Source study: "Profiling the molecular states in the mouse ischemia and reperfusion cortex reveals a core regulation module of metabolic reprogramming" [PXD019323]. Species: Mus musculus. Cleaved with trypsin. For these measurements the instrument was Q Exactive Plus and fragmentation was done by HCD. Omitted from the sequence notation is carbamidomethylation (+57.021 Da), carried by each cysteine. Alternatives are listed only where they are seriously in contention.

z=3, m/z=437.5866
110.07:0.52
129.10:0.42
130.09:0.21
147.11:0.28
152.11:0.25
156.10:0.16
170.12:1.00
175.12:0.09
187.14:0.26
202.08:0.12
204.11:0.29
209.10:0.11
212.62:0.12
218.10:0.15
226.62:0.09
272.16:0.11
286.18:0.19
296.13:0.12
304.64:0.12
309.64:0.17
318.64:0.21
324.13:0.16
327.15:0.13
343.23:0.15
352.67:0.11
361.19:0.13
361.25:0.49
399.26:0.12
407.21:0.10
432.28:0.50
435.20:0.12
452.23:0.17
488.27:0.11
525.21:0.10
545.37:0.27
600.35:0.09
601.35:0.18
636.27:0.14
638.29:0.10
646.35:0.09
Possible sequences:
1) KDAHSNLLAK(+86.04)K (90%)
Molecular formula: C57H99N17O18; Precursor error: +2.0 ppm; Intensity explained: 51%; Backbone bonds with an ion: 6 of 10; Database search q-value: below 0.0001; Residues whose order the peaks leave open: K1-H4, S5-N6
Fragment assignments: 110.07 = H immonium | 432.28 = y3 | 361.25 = y2 | 129.10 = y1-H2O | 147.11 = y1 | 545.37 = y4 | 318.64 = b6-NH3²⁺ | 130.09 = y1-NH3 | 452.23 = b4 | 324.13 = int DAH | 343.23 = y2-H2O | 218.10 = b4-NH3²⁺ | 636.27 = b6-NH3 | 327.15 = b6²⁺ | 399.26 = int LAK(+86.04) | 296.13 = int AHS | 435.20 = b4-NH3 | 226.62 = b4²⁺